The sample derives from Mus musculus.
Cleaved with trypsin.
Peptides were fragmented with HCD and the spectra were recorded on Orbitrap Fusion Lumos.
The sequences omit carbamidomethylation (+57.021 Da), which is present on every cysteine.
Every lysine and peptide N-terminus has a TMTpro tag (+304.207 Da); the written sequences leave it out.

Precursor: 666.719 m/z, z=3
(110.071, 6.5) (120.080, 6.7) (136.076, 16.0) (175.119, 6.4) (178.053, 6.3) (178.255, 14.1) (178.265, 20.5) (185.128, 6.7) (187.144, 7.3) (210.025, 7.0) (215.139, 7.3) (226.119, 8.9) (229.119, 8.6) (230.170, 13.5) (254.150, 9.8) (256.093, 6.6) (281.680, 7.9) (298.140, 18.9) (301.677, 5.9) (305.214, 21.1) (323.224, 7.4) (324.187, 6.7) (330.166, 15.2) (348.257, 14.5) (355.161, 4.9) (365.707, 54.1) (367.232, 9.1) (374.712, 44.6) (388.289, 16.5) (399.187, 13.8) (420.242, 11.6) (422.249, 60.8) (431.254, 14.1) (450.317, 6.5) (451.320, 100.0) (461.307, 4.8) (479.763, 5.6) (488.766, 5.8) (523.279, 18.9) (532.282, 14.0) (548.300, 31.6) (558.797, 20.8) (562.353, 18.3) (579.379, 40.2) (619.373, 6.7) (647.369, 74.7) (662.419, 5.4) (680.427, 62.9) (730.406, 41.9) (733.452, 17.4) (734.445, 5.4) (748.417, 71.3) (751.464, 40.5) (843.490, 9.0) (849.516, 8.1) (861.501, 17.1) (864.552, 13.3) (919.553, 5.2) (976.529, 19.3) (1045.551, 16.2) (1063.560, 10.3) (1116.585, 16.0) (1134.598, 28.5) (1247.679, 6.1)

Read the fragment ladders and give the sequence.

The precursor ion at m/z 666.719 carries charge 3+, so its neutral mass is 1997.135 Da.

y ladder, read from the C-terminal end, beginning with water plus a proton (19.018):
y1 451.320: +432.302 = K(+304.21)
y2 579.379: +128.059 = Q
y3 680.427: +101.048 = T
y4 751.464: +71.037 = A
y5 864.552: +113.088 = L/I
From: last y ion; to: whole peptide (MH+); difference: 1133.59 = residues not identified by this step

The b ladder begins at 1.007 (a proton) and is read from the N-terminus:
b1 420.242: +419.235 = D with the terminal +304.21
b2 548.300: +128.058 = Q
b3 647.369: +99.069 = V
b4 748.417: +101.048 = T
b5 861.501: +113.084 = L/I
b6 976.529: +115.028 = D
b7 1063.560: +87.031 = S
b8 1134.598: +71.038 = A
b9 1247.679: +113.081 = L/I

The spectrum matches DQVTIDSALATQK, whose calculated mass is 1997.129 Da. Telling L from I takes more than these masses.

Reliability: 99%
Annotation: 185.128 internal AL, 187.144 internal TI-CO, 215.139 internal TI, 229.119 internal ID, 281.680 y2-NH3 2+, 305.214 whole tag, 330.166 internal TID, 367.232 y4-H2O 2+, 420.242 b1, 451.320 y1, 548.300 b2, 562.353 y2-NH3, 579.379 y2, 619.373 a3, 647.369 b3, 662.419 y3-H2O, 680.427 y3, 730.406 b4-H2O, 733.452 y4-H2O, 734.445 y4-NH3, 748.417 b4, 751.464 y4, 843.490 b5-H2O, 861.501 b5, 864.552 y5, 976.529 b6, 1045.551 b7-H2O, 1063.560 b7, 1116.585 b8-H2O, 1134.598 b8, 1247.679 b9